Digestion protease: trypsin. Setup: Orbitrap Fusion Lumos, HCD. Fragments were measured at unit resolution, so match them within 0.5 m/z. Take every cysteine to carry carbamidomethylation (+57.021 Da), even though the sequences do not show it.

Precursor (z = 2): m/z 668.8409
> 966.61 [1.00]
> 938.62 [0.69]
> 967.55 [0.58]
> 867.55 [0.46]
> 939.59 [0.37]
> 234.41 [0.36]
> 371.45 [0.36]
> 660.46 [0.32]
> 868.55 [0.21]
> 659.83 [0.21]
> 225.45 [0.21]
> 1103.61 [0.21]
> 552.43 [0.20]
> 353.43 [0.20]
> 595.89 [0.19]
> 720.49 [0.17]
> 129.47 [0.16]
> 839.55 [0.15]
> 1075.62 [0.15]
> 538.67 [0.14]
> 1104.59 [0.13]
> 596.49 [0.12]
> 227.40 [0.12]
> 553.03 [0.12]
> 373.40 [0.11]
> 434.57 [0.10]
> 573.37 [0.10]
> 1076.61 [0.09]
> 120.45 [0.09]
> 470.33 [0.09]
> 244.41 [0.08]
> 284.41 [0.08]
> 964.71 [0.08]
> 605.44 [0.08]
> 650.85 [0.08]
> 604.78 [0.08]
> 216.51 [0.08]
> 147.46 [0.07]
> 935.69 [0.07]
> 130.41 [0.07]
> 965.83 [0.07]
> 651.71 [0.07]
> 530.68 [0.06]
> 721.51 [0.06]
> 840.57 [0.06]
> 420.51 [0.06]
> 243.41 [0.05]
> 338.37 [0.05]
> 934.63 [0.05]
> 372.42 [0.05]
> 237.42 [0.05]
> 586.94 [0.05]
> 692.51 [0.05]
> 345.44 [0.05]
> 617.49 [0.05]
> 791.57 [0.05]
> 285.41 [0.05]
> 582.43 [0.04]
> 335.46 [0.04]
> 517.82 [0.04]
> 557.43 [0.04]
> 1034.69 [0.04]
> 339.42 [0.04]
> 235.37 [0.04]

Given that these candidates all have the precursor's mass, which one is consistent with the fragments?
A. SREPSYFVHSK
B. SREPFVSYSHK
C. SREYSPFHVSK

A

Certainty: 99%
Interpreted peaks: b8 (966.61), a8 (938.62), b8 iso1 (967.55), y7 (867.55), y2 (234.41), y3 (371.45), y7 iso1 (868.55), precursor-18^2+ (659.83), b9 (1103.61), b9^2+ (552.43), y3-18 (353.43), b10^2+ (595.89), b6 (720.49), a7 (839.55), y9-18 (1075.62), b9 iso1 (1104.59), b3 (373.40), y7^2+ or b7^2+ (434.57), b4 or y4 (470.33), b2 (244.41), y8 (964.71), b6 iso1 (721.51), y3 iso1 (372.42), a6 (692.51), a3 (345.44), y5 (617.49), b5 (557.43)